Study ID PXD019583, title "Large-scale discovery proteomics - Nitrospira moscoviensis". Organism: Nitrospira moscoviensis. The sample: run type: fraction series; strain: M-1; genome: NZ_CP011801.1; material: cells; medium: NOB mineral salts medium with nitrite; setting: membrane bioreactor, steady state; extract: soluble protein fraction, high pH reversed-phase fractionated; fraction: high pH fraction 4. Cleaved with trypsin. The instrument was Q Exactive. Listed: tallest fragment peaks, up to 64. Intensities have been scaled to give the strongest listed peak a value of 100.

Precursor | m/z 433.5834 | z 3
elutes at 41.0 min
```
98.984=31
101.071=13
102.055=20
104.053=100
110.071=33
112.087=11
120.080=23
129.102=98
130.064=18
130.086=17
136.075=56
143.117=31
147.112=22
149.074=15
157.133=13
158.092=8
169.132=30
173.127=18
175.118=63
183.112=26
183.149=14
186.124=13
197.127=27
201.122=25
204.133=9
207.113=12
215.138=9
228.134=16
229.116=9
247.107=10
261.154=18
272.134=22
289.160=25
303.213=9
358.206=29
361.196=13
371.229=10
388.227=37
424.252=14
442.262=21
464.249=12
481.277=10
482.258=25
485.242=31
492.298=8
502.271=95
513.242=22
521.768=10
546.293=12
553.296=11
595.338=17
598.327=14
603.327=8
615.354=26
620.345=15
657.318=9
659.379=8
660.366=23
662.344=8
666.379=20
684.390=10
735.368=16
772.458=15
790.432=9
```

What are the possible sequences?
1. ELKELALNVNR: high, 99%

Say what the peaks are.
- 175.118: y1
- 289.160: y2
- 388.227: y3
- 502.271: y4
- 615.354: y5
- 371.229: b3
- 684.390: b6
- 158.092: y1-NH3
- 272.134: y2-NH3
- 485.242: y4-NH3
- 598.327: y5-NH3
- 482.258: b4-H2O
- 595.338: b5-H2O
- 666.379: b6-H2O
- 102.055: a1
- 215.138: a2
- 442.262: int. KELA
- 112.087: R-NH3 immonium

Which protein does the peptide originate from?
Uncharacterized protein (NITMOv2_3785, A0A0K2GGW2), residues 19 to 29.

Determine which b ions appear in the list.
b3 and b6.

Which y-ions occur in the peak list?
y1, y2, y3, y4 and y5.